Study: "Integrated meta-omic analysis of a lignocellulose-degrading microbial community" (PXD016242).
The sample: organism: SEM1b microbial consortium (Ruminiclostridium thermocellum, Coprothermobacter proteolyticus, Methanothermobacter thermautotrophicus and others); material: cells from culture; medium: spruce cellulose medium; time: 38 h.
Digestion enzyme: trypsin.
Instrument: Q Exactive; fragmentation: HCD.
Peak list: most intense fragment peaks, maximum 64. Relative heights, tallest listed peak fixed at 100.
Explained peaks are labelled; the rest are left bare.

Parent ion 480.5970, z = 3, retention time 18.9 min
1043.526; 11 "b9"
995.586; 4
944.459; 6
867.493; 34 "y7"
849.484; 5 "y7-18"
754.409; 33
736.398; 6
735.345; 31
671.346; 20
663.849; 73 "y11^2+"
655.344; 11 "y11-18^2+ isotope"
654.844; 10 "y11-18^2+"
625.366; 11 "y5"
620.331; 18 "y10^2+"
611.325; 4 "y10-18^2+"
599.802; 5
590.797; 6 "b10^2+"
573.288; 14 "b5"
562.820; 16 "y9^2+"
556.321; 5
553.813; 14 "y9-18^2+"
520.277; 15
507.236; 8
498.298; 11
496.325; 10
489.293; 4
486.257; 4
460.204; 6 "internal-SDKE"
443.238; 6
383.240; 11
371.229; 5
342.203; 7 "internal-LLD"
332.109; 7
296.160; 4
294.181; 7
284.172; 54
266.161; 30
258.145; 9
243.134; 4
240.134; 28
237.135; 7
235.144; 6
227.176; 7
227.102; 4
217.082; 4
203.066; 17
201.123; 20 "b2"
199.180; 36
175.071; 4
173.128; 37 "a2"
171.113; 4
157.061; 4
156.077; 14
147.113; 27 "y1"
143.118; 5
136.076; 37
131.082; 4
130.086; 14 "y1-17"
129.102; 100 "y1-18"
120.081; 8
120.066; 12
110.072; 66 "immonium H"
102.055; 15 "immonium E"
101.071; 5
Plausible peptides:
1. LSDKEELLDHIK [fair]
2. LSDKELELDHIK [speculative]
These differ by one swap of neighbours.
Observed mass: 1438.769 Da